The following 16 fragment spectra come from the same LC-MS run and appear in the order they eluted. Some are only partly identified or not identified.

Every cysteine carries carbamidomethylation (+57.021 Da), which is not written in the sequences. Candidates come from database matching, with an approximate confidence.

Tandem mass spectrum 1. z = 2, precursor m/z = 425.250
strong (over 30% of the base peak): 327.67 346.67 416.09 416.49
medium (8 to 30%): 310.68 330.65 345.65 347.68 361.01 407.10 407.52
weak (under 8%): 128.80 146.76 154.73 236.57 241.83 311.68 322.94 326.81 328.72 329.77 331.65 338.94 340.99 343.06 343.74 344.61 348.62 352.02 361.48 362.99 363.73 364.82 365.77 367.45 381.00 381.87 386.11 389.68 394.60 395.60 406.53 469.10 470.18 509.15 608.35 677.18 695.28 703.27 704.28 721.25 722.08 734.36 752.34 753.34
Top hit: PGSVKPHK
Certainty: moderate, 75%
Precursor neutral mass: 848.485 Da
Matched peaks:
y3	381.00
y4	509.15
y6	695.28
y7	752.34
b2	154.73
b3	241.83
b5	469.10
b7	703.27
y3-H2O	362.99
y7-H2O	734.36
prec-H2O^2	416.09
y3 M+1	381.87
b5 M+1	470.18
y7 M+1	753.34

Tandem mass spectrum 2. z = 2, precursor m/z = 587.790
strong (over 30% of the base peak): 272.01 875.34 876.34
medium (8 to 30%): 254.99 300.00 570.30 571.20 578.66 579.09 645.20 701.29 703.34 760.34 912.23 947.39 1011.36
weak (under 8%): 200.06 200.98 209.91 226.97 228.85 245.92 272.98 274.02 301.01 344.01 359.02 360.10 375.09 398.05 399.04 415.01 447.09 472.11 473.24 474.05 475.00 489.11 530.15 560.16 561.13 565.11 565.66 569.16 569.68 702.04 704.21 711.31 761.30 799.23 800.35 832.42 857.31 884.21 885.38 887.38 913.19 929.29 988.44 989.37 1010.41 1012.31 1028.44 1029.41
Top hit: WIDDGN[Deamidated]NIVK
Certainty: weak, 55%
Other candidates: WIDDGNN[Deamidated]IVK (weak, 40%)
Precursor neutral mass: 1173.565 Da
Matched peaks, taking the likeliest candidate:
y3	359.02
y6	645.20
y7	760.34
y8	875.34
y9	988.44
b2	300.00
b3	415.01
b4	530.15
b6	702.04
b8	929.29
b9	1028.44
y8-H2O	857.31
b5-H2O	569.16
b7-NH3	799.23
b8-NH3	912.23
b9-H2O	1010.41
b9-NH3	1011.36
a2	272.01
prec-H2O^2	578.66
y7 M+1	761.30
b7-NH3 M+1	800.35
y8 M+1	876.34
b8-NH3 M+1	913.19
y9 M+1	989.37
b9-NH3 M+1	1012.31
b9 M+1	1029.41

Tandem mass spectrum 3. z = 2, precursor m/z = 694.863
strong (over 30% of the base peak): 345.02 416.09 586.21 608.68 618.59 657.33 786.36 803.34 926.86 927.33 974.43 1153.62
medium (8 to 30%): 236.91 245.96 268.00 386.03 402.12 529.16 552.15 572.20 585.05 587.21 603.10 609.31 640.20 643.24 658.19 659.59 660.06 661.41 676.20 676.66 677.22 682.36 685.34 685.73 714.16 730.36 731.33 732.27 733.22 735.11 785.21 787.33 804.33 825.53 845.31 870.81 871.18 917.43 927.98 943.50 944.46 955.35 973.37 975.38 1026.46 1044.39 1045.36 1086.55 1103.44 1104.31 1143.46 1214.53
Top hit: ATLEGMEAGLAVAR
Certainty: very strong, 99%
Modifications: none; Precursor neutral mass: 1387.711 Da
Matched peaks:
y2	245.96
y3	345.02
y4	416.09
y5	529.16
y6	586.21
y7	657.33
y8	786.36
y9	917.43
y10	974.43
y11	1103.44
y11^2	552.15
y12^2	608.68
b6	603.10
b7	732.27
b8	803.34
b10	973.37
b11	1044.39
b12	1143.46
b13	1214.53
b3-H2O	268.00
b7-H2O	714.16
b8-H2O	785.21
b10-H2O	955.35
b11-H2O	1026.46
prec-H2O^2	685.73
y6 M+1	587.21
y7 M+1	658.19
b7 M+1	733.22
y8 M+1	787.33
b8 M+1	804.33
y10 M+1	975.38
b11 M+1	1045.36
y11 M+1	1104.31

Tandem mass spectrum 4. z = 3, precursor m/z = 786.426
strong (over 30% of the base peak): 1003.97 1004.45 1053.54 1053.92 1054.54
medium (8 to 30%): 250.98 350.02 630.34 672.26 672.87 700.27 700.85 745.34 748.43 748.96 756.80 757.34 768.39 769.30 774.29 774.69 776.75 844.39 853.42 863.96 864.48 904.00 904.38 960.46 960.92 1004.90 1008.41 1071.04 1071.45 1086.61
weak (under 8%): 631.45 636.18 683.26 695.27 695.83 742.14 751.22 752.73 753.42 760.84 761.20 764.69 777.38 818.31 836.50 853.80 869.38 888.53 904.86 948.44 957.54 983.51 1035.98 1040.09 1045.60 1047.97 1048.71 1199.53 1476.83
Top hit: IHVSLTANPSHLEIVDPVVMGK isolated at M+1
Certainty: very strong, 99%
Modifications: none; Precursor neutral mass: 2356.256 Da (M+1 peak)
Matched peaks:
y6	630.34
y7	745.34
y8	844.39
y9	957.54
y10	1086.61
y11	1199.53
y14^2	760.84
y16^2	853.42
y18^2	960.46
y19^2	1003.97
y20^2	1053.92
b2	250.98
b3	350.02
b8	836.50
b13^2	700.27
b14^2	756.80
b16^2	863.96
y6 M+1	631.45

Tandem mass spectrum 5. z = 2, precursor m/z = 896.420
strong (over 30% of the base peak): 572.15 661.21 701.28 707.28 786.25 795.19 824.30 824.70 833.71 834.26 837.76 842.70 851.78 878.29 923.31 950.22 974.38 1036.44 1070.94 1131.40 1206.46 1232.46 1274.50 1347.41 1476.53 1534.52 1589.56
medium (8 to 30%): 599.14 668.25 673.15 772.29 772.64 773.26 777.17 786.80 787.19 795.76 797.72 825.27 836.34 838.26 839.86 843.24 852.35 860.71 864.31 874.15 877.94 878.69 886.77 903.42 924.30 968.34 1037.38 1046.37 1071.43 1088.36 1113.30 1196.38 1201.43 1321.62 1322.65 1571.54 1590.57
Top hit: EKPDFSTYYTN[Deamidated]ELLA
Certainty: very strong, 98%
Modifications: deamidation on N11; Precursor neutral mass: 1790.825 Da
Matched peaks:
y6	661.21
y7	824.30
y9	1088.36
y11	1322.65
y13	1534.52
b8	968.34
b9	1131.40
b10	1232.46
b11	1347.41
b12	1476.53
b13	1589.56
b14^2	851.78
y9-NH3	1071.43
b5-H2O	599.14
b9-H2O	1113.30
b13-H2O	1571.54
b13 M+1	1590.57

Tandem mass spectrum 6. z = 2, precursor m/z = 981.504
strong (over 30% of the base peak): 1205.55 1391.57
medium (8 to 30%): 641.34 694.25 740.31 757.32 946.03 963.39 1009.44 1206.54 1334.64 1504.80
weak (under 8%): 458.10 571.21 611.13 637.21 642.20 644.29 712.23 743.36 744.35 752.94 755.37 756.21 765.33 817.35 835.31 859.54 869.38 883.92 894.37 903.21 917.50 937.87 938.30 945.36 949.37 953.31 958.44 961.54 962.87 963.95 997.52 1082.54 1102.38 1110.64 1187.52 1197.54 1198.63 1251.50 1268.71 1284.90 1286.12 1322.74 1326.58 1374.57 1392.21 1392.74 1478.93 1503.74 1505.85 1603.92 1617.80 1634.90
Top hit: IMNVIGEPVDEAGPLVTAH
Certainty: very strong, 99%
Modifications: none; Precursor neutral mass: 1960.993 Da
Matched peaks:
y6	637.21
y7	694.25
y8	765.33
y9	894.37
y10	1009.44
y12	1205.55
y13	1334.64
y14	1391.57
y15	1504.80
y15^2	752.94
y16	1603.92
b4	458.10
b5	571.21
b7	757.32
b9	953.31
b11	1197.54
b16	1634.90
y12-H2O	1187.52
b7-NH3	740.31
b12-NH3	1251.50
b16-NH3	1617.80
y12 M+1	1206.54
y15 M+1	1505.85

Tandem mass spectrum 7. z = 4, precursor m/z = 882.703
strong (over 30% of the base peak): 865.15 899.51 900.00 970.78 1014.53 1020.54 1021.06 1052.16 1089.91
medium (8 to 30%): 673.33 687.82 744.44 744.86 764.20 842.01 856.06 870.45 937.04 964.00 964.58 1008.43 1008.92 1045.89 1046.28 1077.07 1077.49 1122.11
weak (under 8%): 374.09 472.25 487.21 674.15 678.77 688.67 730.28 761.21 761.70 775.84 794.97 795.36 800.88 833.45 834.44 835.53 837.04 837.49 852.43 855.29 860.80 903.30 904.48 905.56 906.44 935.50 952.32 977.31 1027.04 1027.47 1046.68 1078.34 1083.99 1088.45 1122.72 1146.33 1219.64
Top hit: YPILMTTDNSTHILEPIAQIYARPDEQLAGR isolated at M+1
Certainty: very weak, 35%
Other candidates: YPILMTTDNSTHILEPIAQ[Deamidated]IYARPDEQLAGR (very weak, 30%); YPILMTTDNSTHILEPIAQIYARPDEQ[Deamidated]LAGR (very weak, 20%)
Precursor neutral mass: 3526.783 Da (M+1 peak)
Matched peaks, taking the likeliest candidate:
y6	673.33
y16^2	899.51
y17^2	964.00
y18^2	1020.54
y19^2	1077.49
y20^3	764.20
y25^3	937.04
y27^3	1014.53
y28^3	1052.16
y29^3	1089.91
y30^3	1122.11
b3	374.09
b4	487.21
b8	935.50
b12^2	687.82
b13^2	744.44
y15-H2O^2	842.01
b11-H2O	1219.64
y23^3 or b15^2	865.15
b17^2 or y26^3	970.78

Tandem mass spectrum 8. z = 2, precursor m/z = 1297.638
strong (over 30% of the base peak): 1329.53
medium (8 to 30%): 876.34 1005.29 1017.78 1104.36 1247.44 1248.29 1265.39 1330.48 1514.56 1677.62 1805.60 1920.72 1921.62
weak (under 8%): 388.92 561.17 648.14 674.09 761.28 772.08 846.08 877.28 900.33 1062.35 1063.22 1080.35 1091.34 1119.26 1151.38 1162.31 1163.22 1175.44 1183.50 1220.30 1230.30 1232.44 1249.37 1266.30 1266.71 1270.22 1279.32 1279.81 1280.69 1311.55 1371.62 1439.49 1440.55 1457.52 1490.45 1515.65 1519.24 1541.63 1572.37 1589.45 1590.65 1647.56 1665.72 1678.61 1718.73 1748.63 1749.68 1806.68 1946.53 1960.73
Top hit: IDALFNN[Deamidated]GAYGQPGAVEDLSTATLR
Certainty: strong, 95%
Modifications: deamidation on N7; Precursor neutral mass: 2593.261 Da
Matched peaks:
y3	388.92
y5	561.17
y6	648.14
y7	761.28
y8	876.34
y9	1005.29
y10	1104.36
y11	1175.44
y12	1232.44
y13	1329.53
y14	1457.52
y15	1514.56
y16	1677.62
y17	1748.63
y18	1805.60
y19	1920.72
y20^2	1017.78
y21^2	1091.34
y23^2	1183.50
b6	674.09
b8	846.08
b10	1080.35
b12	1265.39
b15	1490.45
b16	1589.45
b17	1718.73
y13-H2O	1311.55
y14-H2O	1439.49
y14-NH3	1440.55
b7-NH3	772.08
b9-NH3	900.33
b10-H2O	1062.35
b11-H2O	1119.26
b12-H2O	1247.44
b12-NH3	1248.29
y8 M+1	877.28
b12-NH3 M+1	1249.37
b12 M+1	1266.30
y13 M+1	1330.48
y15 M+1	1515.65
y16 M+1	1678.61
y17 M+1	1749.68
y18 M+1	1806.68
y19 M+1	1921.62

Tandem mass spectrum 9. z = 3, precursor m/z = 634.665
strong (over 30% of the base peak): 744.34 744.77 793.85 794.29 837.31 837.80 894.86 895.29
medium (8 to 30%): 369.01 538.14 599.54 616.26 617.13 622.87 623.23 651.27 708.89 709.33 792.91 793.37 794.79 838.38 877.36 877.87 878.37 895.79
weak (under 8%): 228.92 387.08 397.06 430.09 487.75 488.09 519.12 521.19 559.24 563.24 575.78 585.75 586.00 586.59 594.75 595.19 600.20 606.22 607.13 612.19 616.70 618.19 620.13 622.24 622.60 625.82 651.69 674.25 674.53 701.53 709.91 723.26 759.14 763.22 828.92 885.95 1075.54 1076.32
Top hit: LN[Deamidated]SVADILTHYDEIGLK
Certainty: moderate, 75%
Precursor neutral mass: 1900.973 Da
Matched peaks:
y5	559.24
y6	674.25
y8^2	487.75
y9	1075.54
y9^2	538.14
y10^2	594.75
y11^2	651.27
y12^2	708.89
y13^2	744.34
y14^2	794.29
y15^2	837.80
y16^2	894.86
b14^2	793.37

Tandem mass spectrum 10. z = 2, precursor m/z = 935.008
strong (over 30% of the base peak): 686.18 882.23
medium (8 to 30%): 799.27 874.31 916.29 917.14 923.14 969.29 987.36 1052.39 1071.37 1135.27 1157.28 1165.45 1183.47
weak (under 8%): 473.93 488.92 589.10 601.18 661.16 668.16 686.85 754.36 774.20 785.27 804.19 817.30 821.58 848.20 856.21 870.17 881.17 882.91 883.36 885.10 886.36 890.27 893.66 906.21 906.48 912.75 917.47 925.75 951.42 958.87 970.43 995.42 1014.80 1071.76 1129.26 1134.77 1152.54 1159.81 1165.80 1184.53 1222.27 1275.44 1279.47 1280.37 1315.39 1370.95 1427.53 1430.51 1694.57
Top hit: IAGTVDFIGIPVPN[Deamidated]AVER
Certainty: strong, 95%
Modifications: deamidation on N14; Precursor neutral mass: 1868.001 Da
Matched peaks:
y5	589.10
y6	686.18
y7	785.27
y8	882.23
y9	995.42
y10	1052.39
y11	1165.45
y13	1427.53
b8	817.30
b9	874.31
b10	987.36
b12	1183.47
b17	1694.57
y6-H2O	668.16
b8-H2O	799.27
b9-H2O	856.21
b10-H2O	969.29
b10-H2O M+1	970.43
b12 M+1	1184.53

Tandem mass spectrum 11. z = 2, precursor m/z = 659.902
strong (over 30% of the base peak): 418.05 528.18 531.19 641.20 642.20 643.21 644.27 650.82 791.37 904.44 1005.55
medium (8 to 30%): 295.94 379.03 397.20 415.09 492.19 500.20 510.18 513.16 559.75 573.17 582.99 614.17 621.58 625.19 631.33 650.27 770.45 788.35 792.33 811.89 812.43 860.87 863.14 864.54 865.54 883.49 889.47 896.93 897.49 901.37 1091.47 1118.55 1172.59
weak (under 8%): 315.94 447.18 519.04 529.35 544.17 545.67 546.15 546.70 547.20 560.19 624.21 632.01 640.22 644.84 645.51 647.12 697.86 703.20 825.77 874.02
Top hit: ISLTIFLIN[Deamidated]GVK
Certainty: strong, 95%
Modifications: deamidation on N9; Precursor neutral mass: 1317.789 Da
Matched peaks:
y4	418.05
y5	531.19
y6	644.27
y7	791.37
y8	904.44
y9	1005.55
y10	1118.55
y10^2	559.75
b4	415.09
b5	528.18
b7	788.35
b8	901.37
b11	1172.59
y5-H2O	513.16
b4-H2O	397.20
b5-H2O	510.18
b7-H2O	770.45
b8-H2O	883.49
a5	500.20
prec-H2O^2	650.82
b5 M+1	529.35
y7 M+1	792.33

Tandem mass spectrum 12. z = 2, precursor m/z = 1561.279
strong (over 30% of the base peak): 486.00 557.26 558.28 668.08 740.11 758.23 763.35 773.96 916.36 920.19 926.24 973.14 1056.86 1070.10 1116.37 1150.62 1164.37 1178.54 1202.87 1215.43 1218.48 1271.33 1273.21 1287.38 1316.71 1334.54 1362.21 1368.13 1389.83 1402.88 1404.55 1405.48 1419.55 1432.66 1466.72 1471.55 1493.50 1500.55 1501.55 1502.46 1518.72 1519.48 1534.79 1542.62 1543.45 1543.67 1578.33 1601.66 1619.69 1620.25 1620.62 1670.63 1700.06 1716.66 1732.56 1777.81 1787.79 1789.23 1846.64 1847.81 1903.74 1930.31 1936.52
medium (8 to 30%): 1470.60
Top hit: ATITLEGAYAPWNLTNADGTLGGFEPELAK isolated at M+1
Certainty: weak, 40%
Other candidates: ATITLEGAYAPWN[Deamidated]LTNADGTLGGFEPELAK (very weak, 30%)
Precursor neutral mass: 3120.543 Da (M+1 peak)
Matched peaks, taking the likeliest candidate:
y5	557.26
y12	1218.48
y14	1404.55
y15	1518.72
y16	1619.69
y17	1732.56
y18	1846.64
b9	920.19
b14	1501.55
b16	1716.66
b17	1787.79
y14 M+1	1405.48
y18 M+1	1847.81

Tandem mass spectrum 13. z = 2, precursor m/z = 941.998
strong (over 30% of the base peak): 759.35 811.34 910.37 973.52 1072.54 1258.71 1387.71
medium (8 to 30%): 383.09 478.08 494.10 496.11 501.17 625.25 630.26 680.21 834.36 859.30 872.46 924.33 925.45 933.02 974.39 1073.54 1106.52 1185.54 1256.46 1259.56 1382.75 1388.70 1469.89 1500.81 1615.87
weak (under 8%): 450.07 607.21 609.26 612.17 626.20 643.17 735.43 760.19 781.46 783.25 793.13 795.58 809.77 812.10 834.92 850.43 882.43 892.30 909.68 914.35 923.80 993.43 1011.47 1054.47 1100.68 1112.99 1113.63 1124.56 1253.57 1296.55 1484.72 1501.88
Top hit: PGIDLEWVTLEENVLR
Certainty: very strong, 99%
Modifications: none; Precursor neutral mass: 1881.981 Da
Matched peaks:
y4	501.17
y5	630.26
y6	759.35
y7	872.46
y8	973.52
y9	1072.54
y10	1258.71
y11	1387.71
y12	1500.81
y13	1615.87
b4	383.09
b5	496.11
b6	625.25
b7	811.34
b8	910.37
b9	1011.47
b10	1124.56
b11	1253.57
b12	1382.75
y9-H2O	1054.47
b6-H2O	607.21
b8-H2O	892.30
b9-H2O	993.43
b10-H2O	1106.52
a8	882.43
b5-H2O or y8-H2O^2	478.08
prec-H2O^2	933.02
y6 M+1	760.19
y8 M+1	974.39
y9 M+1	1073.54
y10 M+1	1259.56
y11 M+1	1388.70
y12 M+1	1501.88

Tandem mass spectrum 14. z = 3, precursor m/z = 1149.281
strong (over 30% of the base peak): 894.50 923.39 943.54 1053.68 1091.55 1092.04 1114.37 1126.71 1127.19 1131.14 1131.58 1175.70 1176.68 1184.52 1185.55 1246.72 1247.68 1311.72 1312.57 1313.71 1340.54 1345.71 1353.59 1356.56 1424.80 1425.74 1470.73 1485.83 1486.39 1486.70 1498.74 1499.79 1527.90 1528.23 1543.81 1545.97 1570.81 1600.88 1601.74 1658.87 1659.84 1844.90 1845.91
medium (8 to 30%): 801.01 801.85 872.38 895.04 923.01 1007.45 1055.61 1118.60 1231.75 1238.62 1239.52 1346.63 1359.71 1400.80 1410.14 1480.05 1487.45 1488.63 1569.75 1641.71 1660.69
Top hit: LVPAIIEASHDDNGIIWPASVAPFDIVVINMK isolated at M+1
Certainty: strong, 85%
Modifications: none; Precursor neutral mass: 3444.821 Da (M+1 peak)
Matched peaks:
y10	1175.70
y11	1246.72
y12	1345.71
y15	1600.88
y15^2	801.01
b9	894.50
b16	1658.87
b17	1844.90
b17^2	923.39
b23^2	1184.52
b28^2	1470.73
a11	1118.60
y18^2 or b19^2	1007.45
y10 M+1	1176.68
y12 M+1	1346.63
y15 M+1	1601.74
b16 M+1	1659.84
b17 M+1	1845.91

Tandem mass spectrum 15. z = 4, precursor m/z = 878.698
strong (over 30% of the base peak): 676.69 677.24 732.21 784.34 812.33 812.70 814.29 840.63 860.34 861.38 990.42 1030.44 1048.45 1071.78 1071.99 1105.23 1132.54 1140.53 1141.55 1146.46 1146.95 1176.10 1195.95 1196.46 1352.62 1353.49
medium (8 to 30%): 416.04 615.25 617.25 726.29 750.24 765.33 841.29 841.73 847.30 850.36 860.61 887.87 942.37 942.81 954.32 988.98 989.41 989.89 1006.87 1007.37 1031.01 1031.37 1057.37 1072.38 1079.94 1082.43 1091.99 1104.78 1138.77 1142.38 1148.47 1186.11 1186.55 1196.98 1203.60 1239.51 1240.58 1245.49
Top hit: PTVAPLDLDGHVLAVEFLGDVPFFASAN[Deamidated]GTFHR isolated at M+1
Certainty: moderate, 75%
Precursor neutral mass: 3510.763 Da (M+1 peak)
Matched peaks:
y5	617.25
y6	732.21
y12	1352.62
y15^2	812.33
y17^2	942.81
y18^2	1007.37
y20^2	1091.99
y21^2	1148.47
y29^3	1048.45
y30^3	1071.99
y31^3	1105.23
y32^3	1138.77
b15^2	750.24
b16^2	814.29
b17^2	887.87
b20^2	1030.44
b21^2	1079.94
y12 M+1	1353.49

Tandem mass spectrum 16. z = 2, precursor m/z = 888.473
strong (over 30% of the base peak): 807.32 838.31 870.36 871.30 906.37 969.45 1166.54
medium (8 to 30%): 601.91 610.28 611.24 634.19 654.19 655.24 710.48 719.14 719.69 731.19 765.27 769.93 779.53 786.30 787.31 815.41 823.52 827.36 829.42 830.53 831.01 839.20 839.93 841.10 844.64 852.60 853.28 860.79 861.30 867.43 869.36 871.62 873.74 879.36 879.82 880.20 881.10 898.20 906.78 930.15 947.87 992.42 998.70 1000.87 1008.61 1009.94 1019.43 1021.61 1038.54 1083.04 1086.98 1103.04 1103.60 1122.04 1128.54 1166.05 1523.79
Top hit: DANPVIFLVPGVGMLSF
Certainty: strong, 85%
Modifications: none; Precursor neutral mass: 1774.931 Da
Matched peaks:
y8	807.32
y9	906.37
y10	1019.43
y11	1166.54
b6	610.28
b8	870.36
b9	969.45
b15	1523.79
a10	1038.54
prec-H2O^2	879.36
b6 M+1	611.24
b8 M+1	871.30

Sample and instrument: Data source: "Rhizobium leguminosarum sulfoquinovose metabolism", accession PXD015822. The sample material stems from Rhizobium cf. leguminosarum. The protease used was trypsin. Mass spectrometer LTQ Orbitrap Elite, fragmentation CID. Fragment tolerance: 0.5 m/z.